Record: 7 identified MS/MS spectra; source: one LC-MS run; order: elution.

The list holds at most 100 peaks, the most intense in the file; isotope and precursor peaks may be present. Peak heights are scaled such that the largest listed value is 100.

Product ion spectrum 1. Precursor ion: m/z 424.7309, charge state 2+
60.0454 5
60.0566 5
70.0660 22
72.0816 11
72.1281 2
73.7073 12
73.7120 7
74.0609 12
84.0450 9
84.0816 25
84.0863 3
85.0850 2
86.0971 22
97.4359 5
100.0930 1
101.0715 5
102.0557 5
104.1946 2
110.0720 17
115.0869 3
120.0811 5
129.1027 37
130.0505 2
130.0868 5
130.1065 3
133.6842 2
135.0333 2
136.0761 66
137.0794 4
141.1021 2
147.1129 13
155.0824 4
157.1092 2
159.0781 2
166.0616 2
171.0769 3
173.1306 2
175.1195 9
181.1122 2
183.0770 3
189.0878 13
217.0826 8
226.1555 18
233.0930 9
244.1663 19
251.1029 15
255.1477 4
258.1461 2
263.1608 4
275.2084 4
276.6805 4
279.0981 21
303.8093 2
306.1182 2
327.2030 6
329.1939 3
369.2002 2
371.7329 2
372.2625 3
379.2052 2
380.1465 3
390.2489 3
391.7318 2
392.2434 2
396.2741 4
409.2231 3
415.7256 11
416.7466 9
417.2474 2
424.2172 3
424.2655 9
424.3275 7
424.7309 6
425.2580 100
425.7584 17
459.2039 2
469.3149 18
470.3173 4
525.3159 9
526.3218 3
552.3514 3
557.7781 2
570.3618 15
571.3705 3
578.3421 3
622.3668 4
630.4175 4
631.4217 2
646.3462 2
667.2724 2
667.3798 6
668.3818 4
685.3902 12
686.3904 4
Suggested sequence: YDTPKPK (99%)
Mass error: +3.9 ppm
Fragment matches: {"70.07": "immonium P", "74.06": "immonium T", "84.08": "immonium K-NH3", "85.09": "immonium K-NH3 isotope", "129.10": "y1-H2O", "130.09": "y1-NH3", "130.11": "y1-H2O isotope", "136.08": "immonium Y", "137.08": "immonium Y isotope", "147.11": "y1", "226.16": "y2-H2O", "244.17": "y2", "251.10": "a2", "276.68": "y5-H2O^2+", "279.10": "b2", "327.20": "int. TPK", "372.26": "y3", "380.15": "b3", "415.73": "parent-H2O^2+", "424.73": "parent^2+", "469.31": "y4", "470.32": "y4 isotope", "552.35": "y5-H2O", "570.36": "y5", "571.37": "y5 isotope", "667.38": "y6-H2O", "668.38": "y6-H2O isotope", "685.39": "y6", "686.39": "y6 isotope"}

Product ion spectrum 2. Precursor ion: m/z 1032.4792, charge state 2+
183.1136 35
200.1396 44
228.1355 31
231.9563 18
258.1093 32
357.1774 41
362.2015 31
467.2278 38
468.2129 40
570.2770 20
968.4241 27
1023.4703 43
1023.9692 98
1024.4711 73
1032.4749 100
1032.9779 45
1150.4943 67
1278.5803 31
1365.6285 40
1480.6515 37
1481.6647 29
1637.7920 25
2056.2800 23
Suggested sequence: QVEQVDSKGEEQSSGNSQK (90%)
Mass error: +1.7 ppm
Fragment matches: {"200.14": "a2", "228.14": "b2", "258.11": "int. EQ", "357.18": "b3", "362.20": "y3", "467.23": "b4-H2O", "468.21": "b4-NH3", "1023.47": "parent-H2O^2+", "1023.97": "parent-NH3^2+", "1024.47": "parent-NH3^2+ isotope", "1032.47": "parent^2+", "1032.98": "parent^2+ isotope", "1150.49": "y11", "1278.58": "y12", "1365.63": "y13", "1480.65": "y14", "1481.66": "y14 isotope"}

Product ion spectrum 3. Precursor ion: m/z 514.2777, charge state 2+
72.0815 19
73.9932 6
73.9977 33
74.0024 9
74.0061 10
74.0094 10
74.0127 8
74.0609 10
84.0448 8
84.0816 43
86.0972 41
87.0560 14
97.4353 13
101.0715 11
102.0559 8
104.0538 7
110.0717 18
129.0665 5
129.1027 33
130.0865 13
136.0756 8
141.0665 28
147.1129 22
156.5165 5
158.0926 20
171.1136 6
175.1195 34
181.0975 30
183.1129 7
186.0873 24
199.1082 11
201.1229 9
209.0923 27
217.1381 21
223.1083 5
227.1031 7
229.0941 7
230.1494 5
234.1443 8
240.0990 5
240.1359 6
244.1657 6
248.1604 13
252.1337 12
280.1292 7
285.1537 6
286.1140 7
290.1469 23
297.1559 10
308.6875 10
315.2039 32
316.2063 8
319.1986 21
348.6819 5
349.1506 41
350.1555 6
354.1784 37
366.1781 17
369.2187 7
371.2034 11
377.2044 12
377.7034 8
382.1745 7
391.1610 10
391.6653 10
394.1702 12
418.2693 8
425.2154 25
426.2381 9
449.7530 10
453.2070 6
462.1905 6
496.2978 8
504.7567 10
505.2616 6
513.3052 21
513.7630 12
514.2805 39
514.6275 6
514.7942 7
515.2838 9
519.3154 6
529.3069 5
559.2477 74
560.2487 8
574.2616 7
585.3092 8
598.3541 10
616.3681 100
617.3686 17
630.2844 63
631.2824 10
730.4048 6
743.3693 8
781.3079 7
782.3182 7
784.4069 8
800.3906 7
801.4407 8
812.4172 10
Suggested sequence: EPANPTVATK (99%)
Mass error: +6.1 ppm
Fragment matches: {"72.08": "immonium V", "74.06": "immonium T", "84.04": "immonium E-H2O", "84.08": "immonium K-NH3", "87.06": "immonium N", "102.06": "a1", "129.10": "y1-H2O", "130.09": "y1-NH3", "147.11": "y1", "199.11": "a2", "209.09": "b2-H2O", "227.10": "b2", "230.15": "y2-H2O", "248.16": "y2", "280.13": "b3-H2O", "308.69": "y6^2+", "319.20": "y3", "394.17": "b4-H2O", "418.27": "y4", "449.75": "y9^2+", "519.32": "y5", "598.35": "y6-H2O", "616.37": "y6", "617.37": "y6 isotope", "730.40": "y7", "801.44": "y8"}

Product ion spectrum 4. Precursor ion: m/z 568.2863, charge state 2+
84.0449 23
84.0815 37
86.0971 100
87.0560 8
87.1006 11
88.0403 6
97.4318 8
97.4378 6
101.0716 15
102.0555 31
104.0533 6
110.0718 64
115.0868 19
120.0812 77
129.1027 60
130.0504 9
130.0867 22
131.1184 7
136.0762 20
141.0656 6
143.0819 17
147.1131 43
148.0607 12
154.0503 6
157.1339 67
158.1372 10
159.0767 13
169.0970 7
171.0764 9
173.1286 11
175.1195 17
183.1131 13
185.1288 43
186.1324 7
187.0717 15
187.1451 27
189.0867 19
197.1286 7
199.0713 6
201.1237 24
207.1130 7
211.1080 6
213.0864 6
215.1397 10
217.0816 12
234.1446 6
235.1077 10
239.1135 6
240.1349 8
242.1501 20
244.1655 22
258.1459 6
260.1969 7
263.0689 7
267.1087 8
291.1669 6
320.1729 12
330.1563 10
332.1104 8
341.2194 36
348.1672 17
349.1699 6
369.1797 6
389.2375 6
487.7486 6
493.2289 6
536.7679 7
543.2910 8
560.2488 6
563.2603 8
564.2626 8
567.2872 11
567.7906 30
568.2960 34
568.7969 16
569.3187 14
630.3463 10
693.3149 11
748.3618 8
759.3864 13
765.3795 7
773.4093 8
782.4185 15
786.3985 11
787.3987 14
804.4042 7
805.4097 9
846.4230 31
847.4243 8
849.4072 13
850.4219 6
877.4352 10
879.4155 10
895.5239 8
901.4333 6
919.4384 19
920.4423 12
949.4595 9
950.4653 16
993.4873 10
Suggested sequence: AAFSETTSPPK (99%)
Mass error: +2.1 ppm
Fragment matches: {"84.04": "immonium E-H2O", "84.08": "immonium K-NH3", "102.06": "immonium E", "115.09": "a2", "120.08": "immonium F", "129.10": "y1-H2O", "130.09": "y1-NH3", "143.08": "b2", "147.11": "y1", "244.17": "y2", "341.22": "y3", "630.35": "y6", "759.39": "y7", "846.42": "y8", "847.42": "y8 isotope", "993.49": "y9"}

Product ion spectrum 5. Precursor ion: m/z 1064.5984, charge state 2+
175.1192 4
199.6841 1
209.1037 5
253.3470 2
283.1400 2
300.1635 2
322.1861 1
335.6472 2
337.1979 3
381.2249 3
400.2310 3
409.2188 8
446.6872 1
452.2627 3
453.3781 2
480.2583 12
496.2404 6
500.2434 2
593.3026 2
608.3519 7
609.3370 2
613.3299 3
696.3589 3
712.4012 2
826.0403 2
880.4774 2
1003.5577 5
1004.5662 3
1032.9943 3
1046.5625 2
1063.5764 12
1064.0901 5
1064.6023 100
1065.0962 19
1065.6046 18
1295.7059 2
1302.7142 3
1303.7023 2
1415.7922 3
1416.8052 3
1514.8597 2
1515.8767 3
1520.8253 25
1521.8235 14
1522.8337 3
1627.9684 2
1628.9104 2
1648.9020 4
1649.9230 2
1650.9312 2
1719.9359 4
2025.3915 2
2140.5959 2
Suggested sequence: SALHAKPQGLILQYGTAGFR (90%)
Mass error: +11.0 ppm
Fragment matches: {"175.12": "y1", "209.10": "int. HA", "283.14": "int. PQG", "322.19": "y2", "337.20": "int. HAK", "381.22": "a4", "409.22": "b4", "452.26": "a5", "480.26": "b5", "608.35": "b6", "712.40": "y13^2+", "1003.56": "b10", "1004.57": "b10 isotope", "1295.71": "y12", "1520.83": "y14", "1521.82": "y14 isotope", "1522.83": "y14 2nd isotope", "1648.90": "y15", "1719.94": "y16"}

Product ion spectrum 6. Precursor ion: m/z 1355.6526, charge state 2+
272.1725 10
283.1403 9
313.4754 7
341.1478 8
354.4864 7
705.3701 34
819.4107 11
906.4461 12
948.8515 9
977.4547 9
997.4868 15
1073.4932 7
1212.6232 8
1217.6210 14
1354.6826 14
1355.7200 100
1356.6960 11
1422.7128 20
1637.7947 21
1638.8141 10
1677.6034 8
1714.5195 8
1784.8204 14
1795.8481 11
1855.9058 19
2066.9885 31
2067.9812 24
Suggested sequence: GTGSGGLNPNAFSQSSGTLASNPGTFQR (90%)
Mass error: +6.0 ppm
Fragment matches: {"283.14": "int. PNA", "705.37": "y6", "819.41": "y7", "906.45": "y8", "1073.49": "b12", "1422.71": "y14", "1637.79": "y16", "1855.91": "y18", "2066.99": "y20", "2067.98": "y20 isotope"}

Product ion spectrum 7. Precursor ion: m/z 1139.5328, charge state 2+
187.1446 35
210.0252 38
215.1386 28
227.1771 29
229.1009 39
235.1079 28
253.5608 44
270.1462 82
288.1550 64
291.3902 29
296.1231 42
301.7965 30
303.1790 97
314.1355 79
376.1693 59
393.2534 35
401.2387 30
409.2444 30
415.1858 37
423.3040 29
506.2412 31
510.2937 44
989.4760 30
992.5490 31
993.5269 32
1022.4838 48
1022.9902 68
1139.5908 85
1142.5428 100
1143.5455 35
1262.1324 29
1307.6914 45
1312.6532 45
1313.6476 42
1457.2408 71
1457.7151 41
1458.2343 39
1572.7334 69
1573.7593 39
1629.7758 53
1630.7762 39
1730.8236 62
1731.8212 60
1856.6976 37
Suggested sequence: YAPSETGPYGISAEVMDTYVK (90%)
Mass error: -0.0 ppm
Fragment matches: {"235.11": "b2", "296.12": "int. PSE-H2O", "314.14": "int. PSE", "409.24": "y3", "415.19": "int. PSET", "510.29": "y4", "1022.48": "y19^2+", "1022.99": "y19^2+ isotope", "1142.54": "y10", "1143.55": "y10 isotope", "1312.65": "y12", "1313.65": "y12 isotope", "1457.72": "y13-H2O", "1629.78": "y15", "1630.78": "y15 isotope", "1730.82": "y16", "1731.82": "y16 isotope"}

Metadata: The analysed material came from Mus musculus. Proteolysis: trypsin. MS/MS on Q Exactive Plus, fragmentation by HCD.